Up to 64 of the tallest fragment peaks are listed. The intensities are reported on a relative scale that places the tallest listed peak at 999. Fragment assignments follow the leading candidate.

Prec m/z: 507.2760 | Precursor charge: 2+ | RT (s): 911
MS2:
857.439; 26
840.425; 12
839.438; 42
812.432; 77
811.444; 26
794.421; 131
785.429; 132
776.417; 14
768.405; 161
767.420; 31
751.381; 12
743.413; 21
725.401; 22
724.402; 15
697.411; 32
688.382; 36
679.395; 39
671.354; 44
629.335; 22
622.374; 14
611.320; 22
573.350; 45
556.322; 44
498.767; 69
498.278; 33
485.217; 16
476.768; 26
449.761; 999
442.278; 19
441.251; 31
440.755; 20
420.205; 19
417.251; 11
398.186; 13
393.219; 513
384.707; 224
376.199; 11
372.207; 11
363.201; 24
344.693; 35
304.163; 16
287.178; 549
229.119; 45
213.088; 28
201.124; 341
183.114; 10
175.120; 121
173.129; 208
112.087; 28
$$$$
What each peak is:
449.761 y7^2+
287.178 y4^2+
393.219 y6^2+
201.124 a2
384.707 y6-NH3^2+
768.405 y6-NH3
785.429 y6
175.120 y1
498.767 precursor-NH3^2+
573.350 y4
229.119 b2
556.322 y4-NH3
671.354 y5-NH3
839.438 b7
688.382 y5
344.693 y5^2+
441.251 y7-NH3^2+
767.420 y6-H2O
112.087 immonium R-NH3
213.088 int PD
611.320 int PDLRE
440.755 y7-H2O^2+
304.163 y2
Proposed peptide: DLPDLRER (high, 99%)
PTMs: none | Elemental formula: C42H72N14O15 | Explained intensity: 81% | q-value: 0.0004 | Source protein: Formate--tetrahydrofolate ligase (fhs, A0A8S0VVP6) | Residues: 232-239 | Taxon: Acididesulfobacillus acetoxydans | Residues the ladder does not order: L5-R6

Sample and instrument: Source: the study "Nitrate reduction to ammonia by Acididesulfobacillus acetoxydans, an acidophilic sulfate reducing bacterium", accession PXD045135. Sample: Acididesulfobacillus acetoxydans. Sample details: strain: DSM 29876; material: cells; medium: anoxic basal medium with glycerol and yeast extract; time: mid-exponential phase; treatment: sulfate as electron acceptor (20 mM sulfate). The protease used was trypsin. The mass spectrometer used was Orbitrap Exploris 480, with HCD as the fragmentation method.